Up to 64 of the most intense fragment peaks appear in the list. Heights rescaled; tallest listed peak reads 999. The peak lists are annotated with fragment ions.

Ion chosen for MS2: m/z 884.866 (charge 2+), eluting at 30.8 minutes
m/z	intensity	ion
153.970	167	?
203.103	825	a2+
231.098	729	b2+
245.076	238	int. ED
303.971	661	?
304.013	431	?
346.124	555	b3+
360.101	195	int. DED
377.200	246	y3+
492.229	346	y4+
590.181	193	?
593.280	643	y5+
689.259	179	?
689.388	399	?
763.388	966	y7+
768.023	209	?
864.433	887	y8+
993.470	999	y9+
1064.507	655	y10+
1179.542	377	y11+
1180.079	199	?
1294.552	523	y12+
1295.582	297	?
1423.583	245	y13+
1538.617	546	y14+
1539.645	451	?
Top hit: TEDEDDAETGLTDTEK
Confidence in the match: confident, 99%
Modified residues: none
Formula: C69H109N17O37
Calculated monoisotopic mass: 1767.7170 Da
Protein: Synaptotagmin-1a isoform X2 (syt1a, A0AC58J6C5)
Taxon: Danio rerio
Neutral mass: 1767.717 Da

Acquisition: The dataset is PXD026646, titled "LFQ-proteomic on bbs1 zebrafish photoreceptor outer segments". The sample analysed here came from Danio rerio. Sample conditions: material: photoreceptor outer segments (retina); genotype: bbs1 knockout; time: adult, 5 months; extract: sucrose gradient enriched outer segments. The digestion used trypsin. Acquired on Q Exactive HF with HCD.